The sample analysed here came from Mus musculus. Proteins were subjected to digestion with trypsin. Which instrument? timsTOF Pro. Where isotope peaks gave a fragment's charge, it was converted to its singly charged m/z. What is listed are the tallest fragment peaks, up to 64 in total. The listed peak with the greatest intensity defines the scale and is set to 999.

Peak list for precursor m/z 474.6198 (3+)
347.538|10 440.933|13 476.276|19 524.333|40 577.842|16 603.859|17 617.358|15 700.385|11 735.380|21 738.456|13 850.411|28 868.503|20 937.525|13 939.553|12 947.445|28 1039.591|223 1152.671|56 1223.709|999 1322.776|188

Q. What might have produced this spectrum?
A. VVAITAEK[hydroxyisobutyryl]IVHR (90%)

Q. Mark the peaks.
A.
- 524.33: y4
- 738.46: y5
- 1039.59: y8
- 1152.67: y9
- 1223.71: y10
- 1322.78: y11

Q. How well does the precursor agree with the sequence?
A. m/z calculated: 474.6207. Resulting error: -1.8 ppm.

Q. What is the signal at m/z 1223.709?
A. At m/z 1223.709: y10, corresponding to the last 10 residues (AITAEKIVHR), charge 1+.